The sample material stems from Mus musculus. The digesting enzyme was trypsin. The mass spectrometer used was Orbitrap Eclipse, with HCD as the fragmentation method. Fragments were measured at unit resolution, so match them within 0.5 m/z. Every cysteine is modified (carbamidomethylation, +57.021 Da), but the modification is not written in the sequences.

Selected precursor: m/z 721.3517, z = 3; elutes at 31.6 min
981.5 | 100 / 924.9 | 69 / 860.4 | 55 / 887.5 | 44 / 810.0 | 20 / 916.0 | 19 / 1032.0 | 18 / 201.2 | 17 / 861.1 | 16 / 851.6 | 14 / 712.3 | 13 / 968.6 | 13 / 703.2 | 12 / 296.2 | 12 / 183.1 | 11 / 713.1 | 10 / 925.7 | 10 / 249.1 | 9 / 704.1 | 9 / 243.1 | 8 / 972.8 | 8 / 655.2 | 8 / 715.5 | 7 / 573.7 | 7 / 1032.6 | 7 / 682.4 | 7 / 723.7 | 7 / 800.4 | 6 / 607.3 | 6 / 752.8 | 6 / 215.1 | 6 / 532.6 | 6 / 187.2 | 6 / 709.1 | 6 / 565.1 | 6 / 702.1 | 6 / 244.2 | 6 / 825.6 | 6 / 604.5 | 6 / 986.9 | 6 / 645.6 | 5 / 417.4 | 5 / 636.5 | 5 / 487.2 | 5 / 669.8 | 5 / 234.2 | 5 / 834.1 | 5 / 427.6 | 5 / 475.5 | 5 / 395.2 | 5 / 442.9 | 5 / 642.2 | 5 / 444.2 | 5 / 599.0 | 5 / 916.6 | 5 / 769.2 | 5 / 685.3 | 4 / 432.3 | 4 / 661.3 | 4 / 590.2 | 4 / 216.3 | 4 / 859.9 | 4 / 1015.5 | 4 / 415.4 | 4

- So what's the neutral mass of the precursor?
  First m/z − 1.00728, then × 3: 2161.033 Da.

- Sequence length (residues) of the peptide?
  18 amino acid residues.

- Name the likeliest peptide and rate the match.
    VTLETNTDCLKPEEDRNK: 0.99

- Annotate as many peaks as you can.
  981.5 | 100 [y16++] / 924.9 | 69 [y15++] / 860.4 | 55 [y14++] / 887.5 | 44 [y7] / 810.0 | 20 [y13++] / 916.0 | 19 [y15-H2O++] / 1032.0 | 18 [y17++] / 201.2 | 17 [b2] / 861.1 | 16 [unknown] / 851.6 | 14 [y14-H2O++] / 712.3 | 13 [unknown] / 968.6 | 13 [unknown] / 703.2 | 12 [unknown] / 296.2 | 12 [b3-H2O] / 183.1 | 11 [b2-H2O] / 713.1 | 10 [unknown] / 925.7 | 10 [unknown] / 249.1 | 9 [unknown] / 704.1 | 9 [unknown] / 243.1 | 8 [y2-H2O] / 972.8 | 8 [unknown] / 655.2 | 8 [unknown] / 715.5 | 7 [unknown] / 573.7 | 7 [unknown] / 1032.6 | 7 [unknown] / 682.4 | 7 [unknown] / 723.7 | 7 [unknown] / 800.4 | 6 [unknown] / 607.3 | 6 [unknown] / 752.8 | 6 [y12++] / 215.1 | 6 [unknown] / 532.6 | 6 [unknown] / 187.2 | 6 [unknown] / 709.1 | 6 [unknown] / 565.1 | 6 [unknown] / 702.1 | 6 [unknown] / 244.2 | 6 [unknown] / 825.6 | 6 [unknown] / 604.5 | 6 [unknown] / 986.9 | 6 [unknown] / 645.6 | 5 [unknown] / 417.4 | 5 [y3] / 636.5 | 5 [unknown] / 487.2 | 5 [unknown] / 669.8 | 5 [unknown] / 234.2 | 5 [unknown] / 834.1 | 5 [unknown] / 427.6 | 5 [unknown] / 475.5 | 5 [unknown] / 395.2 | 5 [unknown] / 442.9 | 5 [unknown] / 642.2 | 5 [unknown] / 444.2 | 5 [unknown] / 599.0 | 5 [unknown] / 916.6 | 5 [unknown] / 769.2 | 5 [unknown] / 685.3 | 4 [unknown] / 432.3 | 4 [unknown] / 661.3 | 4 [y5] / 590.2 | 4 [unknown] / 216.3 | 4 [unknown] / 859.9 | 4 [unknown] / 1015.5 | 4 [y8] / 415.4 | 4 [unknown]